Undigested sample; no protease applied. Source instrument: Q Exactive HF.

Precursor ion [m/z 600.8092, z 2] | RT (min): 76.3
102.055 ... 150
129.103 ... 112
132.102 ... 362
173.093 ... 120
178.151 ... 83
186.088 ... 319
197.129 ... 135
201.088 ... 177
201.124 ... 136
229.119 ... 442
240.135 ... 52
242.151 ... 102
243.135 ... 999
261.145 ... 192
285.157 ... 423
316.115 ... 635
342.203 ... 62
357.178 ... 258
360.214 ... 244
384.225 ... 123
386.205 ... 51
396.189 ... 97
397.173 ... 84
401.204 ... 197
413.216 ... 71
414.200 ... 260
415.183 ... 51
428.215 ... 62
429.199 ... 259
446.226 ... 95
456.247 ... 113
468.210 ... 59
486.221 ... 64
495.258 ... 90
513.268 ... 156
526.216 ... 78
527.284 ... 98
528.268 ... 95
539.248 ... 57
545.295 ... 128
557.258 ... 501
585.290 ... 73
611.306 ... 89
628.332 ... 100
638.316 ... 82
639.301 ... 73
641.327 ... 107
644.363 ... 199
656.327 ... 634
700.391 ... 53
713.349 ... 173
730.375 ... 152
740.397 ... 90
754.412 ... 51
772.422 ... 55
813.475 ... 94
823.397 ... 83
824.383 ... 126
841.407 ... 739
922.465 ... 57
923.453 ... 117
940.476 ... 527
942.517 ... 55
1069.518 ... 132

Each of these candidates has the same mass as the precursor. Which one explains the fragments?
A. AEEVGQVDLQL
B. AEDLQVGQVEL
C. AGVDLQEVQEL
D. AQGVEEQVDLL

B
b and y ions matched to peaks: 7 for A, 15 for B, 6 for C and 4 for D.

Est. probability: 99%
Explained peaks: E immonium at 102.055, y1 at 132.102, a2 at 173.093, GQ internal at 186.088, b2 at 201.088, DL-CO internal at 201.124, DL internal at 229.119, LQ internal at 242.151, y2-H2O at 243.135, y2 at 261.145, QVG internal at 285.157, b3 at 316.115, y3-H2O at 342.203, DLQ internal at 357.178, y3 at 360.214, VGQV internal at 384.225, a4 at 401.204, QVGQ internal at 413.216, GQVE internal at 414.200, b4 at 429.199, DLQV internal at 456.247, EDLQ internal at 486.221, y5-H2O at 527.284, y5-NH3 at 528.268, b5-H2O at 539.248, y5 at 545.295, b5 at 557.258, a6 at 628.332, b6-H2O at 638.316, b6-NH3 at 639.301, y6 at 644.363, b6 at 656.327, b7 at 713.349, y7-H2O at 754.412, y7 at 772.422, b8-H2O at 823.397, b8-NH3 at 824.383, b8 at 841.407, b9-H2O at 922.465, b9-NH3 at 923.453, b9 at 940.476, b10 at 1069.518